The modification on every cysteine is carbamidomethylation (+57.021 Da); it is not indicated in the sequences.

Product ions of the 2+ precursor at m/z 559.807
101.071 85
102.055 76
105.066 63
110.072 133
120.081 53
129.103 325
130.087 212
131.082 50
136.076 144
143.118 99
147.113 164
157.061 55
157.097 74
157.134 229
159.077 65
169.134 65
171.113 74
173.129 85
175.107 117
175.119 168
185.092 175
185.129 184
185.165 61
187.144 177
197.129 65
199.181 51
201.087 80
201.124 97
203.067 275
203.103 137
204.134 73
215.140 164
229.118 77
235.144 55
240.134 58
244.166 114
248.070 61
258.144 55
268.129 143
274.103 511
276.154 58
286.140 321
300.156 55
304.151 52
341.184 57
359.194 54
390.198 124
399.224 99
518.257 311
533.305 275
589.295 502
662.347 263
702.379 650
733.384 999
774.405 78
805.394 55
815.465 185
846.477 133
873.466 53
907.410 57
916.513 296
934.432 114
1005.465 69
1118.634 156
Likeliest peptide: TTTIIAGANEK
Posterior probability: 99%
PTMs: none
Molecular formula: C47H83N13O18
Calculated monoisotopic mass: 1117.5979 Da
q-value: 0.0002
Protein's organism: Trypanosoma brucei
Marked peaks: 147.113 y1, 276.154 y2, 390.198 y3, 518.257 y5, 589.295 y6, 702.379 y7, 815.465 y8, 916.513 y9, 203.103 b2, 304.151 b3, 129.103 y1-18, 130.087 y1-17, 258.144 y2-18, 185.092 b2-18, 286.140 b3-18, 399.224 b4-18, 175.107 a2, 102.055 immonium E

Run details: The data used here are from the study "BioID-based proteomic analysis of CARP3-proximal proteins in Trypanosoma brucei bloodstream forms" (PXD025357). Organism of origin: Trypanosoma brucei. Conditions of this sample: material: cells; time: bloodstream form. Enzymatic digestion was performed using trypsin. The peptides were measured on Q Exactive. Fragments with a clear isotope pattern were recalculated as singly charged ions.